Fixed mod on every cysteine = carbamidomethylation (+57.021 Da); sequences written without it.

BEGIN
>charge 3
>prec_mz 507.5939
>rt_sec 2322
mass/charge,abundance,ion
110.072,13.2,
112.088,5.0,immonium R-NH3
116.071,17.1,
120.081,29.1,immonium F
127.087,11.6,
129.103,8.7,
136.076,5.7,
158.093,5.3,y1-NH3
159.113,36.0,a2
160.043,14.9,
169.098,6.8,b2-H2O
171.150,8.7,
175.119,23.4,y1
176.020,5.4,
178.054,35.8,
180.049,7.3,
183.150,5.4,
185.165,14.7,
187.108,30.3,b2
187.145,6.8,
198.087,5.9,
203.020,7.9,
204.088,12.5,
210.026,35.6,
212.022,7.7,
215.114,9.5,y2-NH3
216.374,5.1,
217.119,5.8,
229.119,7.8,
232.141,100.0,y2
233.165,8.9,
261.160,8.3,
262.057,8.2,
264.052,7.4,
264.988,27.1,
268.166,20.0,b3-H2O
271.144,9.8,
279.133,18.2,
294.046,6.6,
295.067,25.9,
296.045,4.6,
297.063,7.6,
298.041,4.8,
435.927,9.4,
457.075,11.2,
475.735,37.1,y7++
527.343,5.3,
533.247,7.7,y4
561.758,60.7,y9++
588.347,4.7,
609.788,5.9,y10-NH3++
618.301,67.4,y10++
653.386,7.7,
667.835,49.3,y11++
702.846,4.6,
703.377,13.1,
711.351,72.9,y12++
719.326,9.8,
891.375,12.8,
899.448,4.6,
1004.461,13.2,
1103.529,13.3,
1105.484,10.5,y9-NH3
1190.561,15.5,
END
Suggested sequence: VSVIGDFNRWDGR, 0.99
Mods: none
Molecular formula: C67H101N21O20
Error: +4.4 ppm
Explained intensity: 53%
Bond coverage: 8 of 12
From protein: 1,4-alpha-glucan branching enzyme GlgB (glgB, A0A0S4KTH6)
Order taken from the database: G5-D6, F7-R9, W10-D11

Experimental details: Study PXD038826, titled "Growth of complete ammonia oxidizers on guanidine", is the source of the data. Species sampled: Candidatus Nitrospira inopinata. The protein sample was treated with trypsin for digestion. Mass spectrometer Q Exactive HF, fragmentation HCD.